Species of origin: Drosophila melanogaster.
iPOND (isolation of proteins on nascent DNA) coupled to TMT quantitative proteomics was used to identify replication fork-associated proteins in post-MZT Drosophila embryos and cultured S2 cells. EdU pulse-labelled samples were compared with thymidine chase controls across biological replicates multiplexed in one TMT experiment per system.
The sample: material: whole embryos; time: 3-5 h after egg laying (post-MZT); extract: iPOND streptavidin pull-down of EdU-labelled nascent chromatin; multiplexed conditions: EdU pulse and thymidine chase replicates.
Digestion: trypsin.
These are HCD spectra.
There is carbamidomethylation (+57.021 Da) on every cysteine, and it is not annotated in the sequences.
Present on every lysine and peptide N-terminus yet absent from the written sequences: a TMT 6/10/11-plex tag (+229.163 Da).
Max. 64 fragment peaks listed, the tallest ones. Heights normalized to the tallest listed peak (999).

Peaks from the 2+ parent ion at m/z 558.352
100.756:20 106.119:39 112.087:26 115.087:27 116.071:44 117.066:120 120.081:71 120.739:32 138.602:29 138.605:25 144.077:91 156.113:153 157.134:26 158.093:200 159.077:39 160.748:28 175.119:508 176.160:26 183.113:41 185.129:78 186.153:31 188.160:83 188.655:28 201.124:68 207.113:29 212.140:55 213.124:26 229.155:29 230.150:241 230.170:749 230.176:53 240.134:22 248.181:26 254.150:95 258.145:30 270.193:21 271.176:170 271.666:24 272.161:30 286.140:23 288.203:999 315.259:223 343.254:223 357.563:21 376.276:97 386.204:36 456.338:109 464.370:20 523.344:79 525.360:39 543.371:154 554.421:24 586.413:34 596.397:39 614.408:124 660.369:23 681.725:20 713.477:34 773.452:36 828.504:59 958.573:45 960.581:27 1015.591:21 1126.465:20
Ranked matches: {"ILSAVDLR": "very strong"}
Calculated mass: 1114.6913 Da
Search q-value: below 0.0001
From protein: Metastasis-associated protein MTA3 (MTA1-like, A0A0B4KG70)
Protein positions: 841-848
Precursor neutral mass: 1114.689 Da
Explained peaks:
112.087,Imm-R-NH3
158.093,y1-NH3
159.077,int SA
175.119,y1
183.113,int LS-H2O
201.124,int LS
230.170,cleaved tag
240.134,int SAV-H2O
254.150,int LSA-H2O
258.145,int SAV
270.193,y2-H2O
271.176,y2-NH3
272.161,int LSA
286.140,int AVD
288.203,y2
315.259,a1
343.254,b1
386.204,y3-NH3
456.338,b2
525.360,b3-H2O
543.371,b3
586.413,a4
596.397,b4-H2O
614.408,b4
660.369,y6
713.477,b5
773.452,y7
828.504,b6